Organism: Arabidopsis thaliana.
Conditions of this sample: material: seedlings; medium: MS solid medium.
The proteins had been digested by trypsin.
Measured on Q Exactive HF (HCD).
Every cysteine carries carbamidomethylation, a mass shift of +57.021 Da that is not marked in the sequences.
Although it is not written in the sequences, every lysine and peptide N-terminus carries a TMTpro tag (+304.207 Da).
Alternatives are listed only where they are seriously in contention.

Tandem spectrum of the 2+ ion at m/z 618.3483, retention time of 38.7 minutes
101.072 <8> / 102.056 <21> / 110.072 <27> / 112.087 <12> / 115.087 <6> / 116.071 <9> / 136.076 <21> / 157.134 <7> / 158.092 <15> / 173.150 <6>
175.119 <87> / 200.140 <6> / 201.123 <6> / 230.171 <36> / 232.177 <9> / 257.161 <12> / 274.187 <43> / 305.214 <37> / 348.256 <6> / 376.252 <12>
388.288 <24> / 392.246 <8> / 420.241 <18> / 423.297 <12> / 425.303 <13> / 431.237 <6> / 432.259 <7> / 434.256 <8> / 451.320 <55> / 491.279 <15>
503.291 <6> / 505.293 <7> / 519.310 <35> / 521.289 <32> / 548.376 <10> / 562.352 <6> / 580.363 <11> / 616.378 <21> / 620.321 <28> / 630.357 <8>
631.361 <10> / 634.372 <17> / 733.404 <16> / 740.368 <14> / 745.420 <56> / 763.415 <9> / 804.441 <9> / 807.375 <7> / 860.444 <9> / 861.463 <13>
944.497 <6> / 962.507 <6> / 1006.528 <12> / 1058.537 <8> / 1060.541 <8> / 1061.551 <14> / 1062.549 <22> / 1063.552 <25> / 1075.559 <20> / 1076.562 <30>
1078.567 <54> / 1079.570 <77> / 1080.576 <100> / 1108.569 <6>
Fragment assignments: 175.119 = y1, 274.187 = y2, 432.259 = y4, 503.291 = y5, 616.378 = y6, 745.420 = y7, 860.444 = y8, 376.252 = b1, 491.279 = b2, 620.321 = b3, 733.404 = b4, 804.441 = b5, 861.463 = b6, 962.507 = b7, 158.092 = y1-NH3, 257.161 = y2-NH3, 944.497 = b7-H2O, 348.256 = a1, 102.056 = E immonium, 112.087 = R-NH3 immonium, 305.214 = cleaved tag
Shortlist:
  ADEIAGTVR [99%]
Formula: C46[13C]7H91N13[15N]2O18 | Calculated monoisotopic mass: 1234.6842 Da | Mass error: -1.7 ppm | Matched intensity: 34% | Bonds covered: 8 of 8 | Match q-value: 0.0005 | Neutral mass: 1234.682 Da